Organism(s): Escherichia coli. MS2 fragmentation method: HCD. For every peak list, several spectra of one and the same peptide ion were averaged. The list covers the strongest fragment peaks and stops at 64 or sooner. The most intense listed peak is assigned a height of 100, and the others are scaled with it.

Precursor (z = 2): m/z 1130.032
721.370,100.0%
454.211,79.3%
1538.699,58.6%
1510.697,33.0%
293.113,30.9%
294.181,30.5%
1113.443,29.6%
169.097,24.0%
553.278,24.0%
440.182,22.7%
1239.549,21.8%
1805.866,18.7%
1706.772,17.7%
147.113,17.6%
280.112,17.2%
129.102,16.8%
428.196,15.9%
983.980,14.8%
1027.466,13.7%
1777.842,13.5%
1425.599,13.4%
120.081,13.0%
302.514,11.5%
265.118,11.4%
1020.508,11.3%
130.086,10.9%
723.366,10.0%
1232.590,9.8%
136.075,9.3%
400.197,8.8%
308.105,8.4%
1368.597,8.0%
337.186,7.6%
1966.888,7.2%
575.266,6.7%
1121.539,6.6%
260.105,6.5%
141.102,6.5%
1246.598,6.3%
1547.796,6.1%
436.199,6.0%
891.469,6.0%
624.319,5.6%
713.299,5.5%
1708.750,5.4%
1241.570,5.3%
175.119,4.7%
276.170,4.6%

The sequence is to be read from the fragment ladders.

The precursor ion at m/z 1130.032 carries charge 2+, so its neutral mass is 2258.049 Da.

Series: y; read from: C-terminus; start: water plus a proton (19.018):
y1 147.113: +128.095 = K
y2 294.181: +147.068 = F
y ion 454.211: +160.030 = a gap that could be C + G
y ion 624.319: +170.108 = a gap that could be A + V, or G + L/I
y ion 721.370: +97.051 = P
y ion 891.469: +170.099 = a gap that could be A + V, or G + L/I
y ion 1020.508: +129.039 = E
y ion 1232.590: +212.082 = a gap that could be D + P
Between the last y ion and the whole peptide (MH+): 1026.47 = a stretch of undetermined residues

Series: b; read from: N-terminus; start: a proton (1.007):
b2 293.113: +292.106 = a gap that could be E + Y
b3 440.182: +147.069 = F
b4 553.278: +113.096 = L/I
b ion 713.299: +160.021 = a gap that could be C + G
b ion 1027.466: +314.167 = a gap that could be K + W
b ion 1239.549: +212.083 = a gap that could be D + P
b ion 1368.597: +129.048 = E
b ion 1425.599: +57.002 = G
b ion 1538.699: +113.100 = L/I
b ion 1706.772: +168.073 = a gap that could be A + P

b 1706.772 plus y 624.319 differs from the neutral mass plus two protons by 71.03 = A
b 1706.772 plus y 454.211 differs from the neutral mass plus two protons by 99.08 = V

Reading, N- to C-terminus: {292.106}FL{160.021}{314.167}{212.083}EGLPAV{160.030}FK (unresolved stretches are given as masses). Read L as L or I.

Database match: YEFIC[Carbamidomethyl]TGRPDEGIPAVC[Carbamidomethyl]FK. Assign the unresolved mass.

Gap 292.106 -> YE (292.106)
Gap 160.021 -> C[Carbamidomethyl] (160.031)
Gap 314.167 -> TGR (314.170)
Gap 212.083 -> PD (212.080)
Gap 160.030 -> C[Carbamidomethyl] (160.031)
The peptide's calculated mass is 2258.050 Da.

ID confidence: 99%
Peaks accounted for:
120.081,immonium F
129.102,y1-H2O
130.086,y1-NH3
136.075,immonium Y
141.102,internal PA-CO
147.113,y1
169.097,internal PA
260.105,internal VC[Carbamidomethyl]
265.118,a2
276.170,y2-H2O
280.112,internal C[Carbamidomethyl]F-CO
293.113,b2
294.181,y2
308.105,internal C[Carbamidomethyl]F
428.196,internal PAVC[Carbamidomethyl]
436.199,y3-H2O
440.182,b3
454.211,y3
553.278,b4
575.266,internal PAVC[Carbamidomethyl]F
624.319,y5
713.299,b5
721.370,y6
723.366,y13^2
891.469,y8
983.980,y17^2
1020.508,y9
1027.466,b8
1121.539,precursor-NH3^2
1232.590,y11
1239.549,b10
1368.597,b11
1425.599,b12
1510.697,a13
1538.699,b13
1706.772,b15
1777.842,a16
1805.866,b16